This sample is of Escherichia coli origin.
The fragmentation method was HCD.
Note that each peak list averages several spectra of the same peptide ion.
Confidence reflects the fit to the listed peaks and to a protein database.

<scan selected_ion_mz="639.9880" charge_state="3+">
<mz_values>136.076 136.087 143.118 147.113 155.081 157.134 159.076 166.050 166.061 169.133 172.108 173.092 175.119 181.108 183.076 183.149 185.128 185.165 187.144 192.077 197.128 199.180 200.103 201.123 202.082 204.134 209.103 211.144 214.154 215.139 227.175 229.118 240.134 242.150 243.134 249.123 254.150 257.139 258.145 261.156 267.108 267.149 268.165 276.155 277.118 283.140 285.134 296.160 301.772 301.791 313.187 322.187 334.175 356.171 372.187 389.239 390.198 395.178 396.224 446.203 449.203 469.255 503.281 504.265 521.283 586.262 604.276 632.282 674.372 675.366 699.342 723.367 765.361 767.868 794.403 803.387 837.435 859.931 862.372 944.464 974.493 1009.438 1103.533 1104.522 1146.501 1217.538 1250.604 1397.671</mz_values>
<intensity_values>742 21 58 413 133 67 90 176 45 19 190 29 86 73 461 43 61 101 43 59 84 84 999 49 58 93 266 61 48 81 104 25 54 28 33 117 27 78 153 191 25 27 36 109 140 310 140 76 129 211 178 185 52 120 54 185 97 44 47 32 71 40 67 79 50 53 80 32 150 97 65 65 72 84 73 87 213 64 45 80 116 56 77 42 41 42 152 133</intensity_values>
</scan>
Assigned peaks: imm. Y 136.076, imm. K(ac) 143.118, y1 147.113, internal-IA-CO 157.134, a2 172.108, internal-AH-CO 181.108, b2-NH3 183.076, internal-IA 185.128, b2 200.103, internal-DL-CO 201.123, internal-AH 209.103, internal-QI-CO 214.154, internal-LE-CO 215.139, internal-DL 229.118, internal-QI 242.150, internal-LE 243.134, internal-FE-CO 249.123, internal-HF-CO 257.139, y2-H2O 258.145, internal-EH 267.108, y2 276.155, internal-FE 277.118, internal-HF 285.134, b3-NH3 296.160, b3 313.187, internal-IAH 322.187, internal-YK[Acetyl] 334.175, internal-AHF 356.171, y3 389.239, internal-YK[Acetyl]D 449.203, internal-IAHF 469.255, y4 504.265, b5 521.283, internal-HYK[Acetyl]D 586.262, y5 674.372, y5 13C 675.366, y10 2+ 699.342, b12 2+ 765.361, y11 2+ 767.868, y12 2+ 803.387, y6 837.435, y13 2+ 859.931, b8 944.464, y7 974.493, y8 1103.533, y8 13C 1104.522, y9 1250.604, y10 1397.671
Interpretation: AQIAHFFEHYK[Acetyl]DLEK
Estimated confidence: confident, 99%
Modifications: acetylation on K11 | Formula: C90H128N22O25 | Calculated monoisotopic mass: 1916.9421 Da | Matched intensity: 69% | Bond coverage: 13 of 14 | Order not fixed by the main ion series: A1-Q2